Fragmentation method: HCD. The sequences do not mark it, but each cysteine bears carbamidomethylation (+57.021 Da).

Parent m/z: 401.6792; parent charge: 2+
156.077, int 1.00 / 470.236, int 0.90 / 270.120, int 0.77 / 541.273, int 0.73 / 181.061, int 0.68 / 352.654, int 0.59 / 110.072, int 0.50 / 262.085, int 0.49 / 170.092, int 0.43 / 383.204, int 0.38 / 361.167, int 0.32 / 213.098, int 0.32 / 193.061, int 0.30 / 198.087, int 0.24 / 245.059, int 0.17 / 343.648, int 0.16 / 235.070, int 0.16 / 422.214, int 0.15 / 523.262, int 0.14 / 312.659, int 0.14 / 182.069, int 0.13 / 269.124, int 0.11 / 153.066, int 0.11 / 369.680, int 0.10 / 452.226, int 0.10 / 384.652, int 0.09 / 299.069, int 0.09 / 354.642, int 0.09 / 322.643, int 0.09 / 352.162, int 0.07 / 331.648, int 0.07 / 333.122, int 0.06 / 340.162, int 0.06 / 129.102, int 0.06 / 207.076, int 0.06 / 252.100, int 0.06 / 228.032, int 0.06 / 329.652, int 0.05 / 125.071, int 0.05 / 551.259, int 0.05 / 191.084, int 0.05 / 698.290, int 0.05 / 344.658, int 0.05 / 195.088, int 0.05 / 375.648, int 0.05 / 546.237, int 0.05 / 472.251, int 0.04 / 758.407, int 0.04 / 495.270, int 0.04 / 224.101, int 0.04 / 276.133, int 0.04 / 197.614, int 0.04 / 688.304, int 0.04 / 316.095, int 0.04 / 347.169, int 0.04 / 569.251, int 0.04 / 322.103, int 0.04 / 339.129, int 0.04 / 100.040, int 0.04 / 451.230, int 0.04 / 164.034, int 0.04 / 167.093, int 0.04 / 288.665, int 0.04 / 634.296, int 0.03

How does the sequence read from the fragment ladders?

Precursor neutral mass is 801.344 Da (m/z 401.6792, charge state 2+).

y ladder (C-terminus first), start = water + proton (19.018):
y1 156.077: +137.059 = H
y2 213.098: +57.021 = G
y3 270.120: +57.022 = G
y4 383.204: +113.084 = L/I
y5 470.236: +87.032 = S
y6 541.273: +71.037 = A
y7 688.304: +147.031 = M(+15.99)
MH+ exceeds the last y ion by 114.05, corresponding to N

b-ion series, N-terminus onward, starting at 1.007 (a proton):
b2 262.085: +261.078 = a gap that may be C(+57.02) + T, or M(+15.99) + N (this step gives no order)
b3 333.122: +71.037 = A

We match the spectrum to NM(ox)ASLGGH, calculated mass 801.344 Da. The masses do not tell L from I, so that choice is not read from the ladders.

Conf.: very high
Annotated peaks:
m/z 110.07: H immonium
m/z 156.08: y1+
m/z 195.09: y2-H2O+
m/z 198.09: b2-CH4SO+
m/z 213.10: y2+
m/z 245.06: b2-NH3+
m/z 262.09: b2+
m/z 269.12: b3-CH4SO+
m/z 270.12: y3+
m/z 312.66: y7-CH4SO++
m/z 316.10: b3-NH3+
m/z 333.12: b3+
m/z 344.66: y7++
m/z 369.68: precursor-CH4SO++
m/z 383.20: y4+
m/z 452.23: y5-H2O+
m/z 470.24: y5+
m/z 523.26: y6-H2O+
m/z 541.27: y6+
m/z 688.30: y7+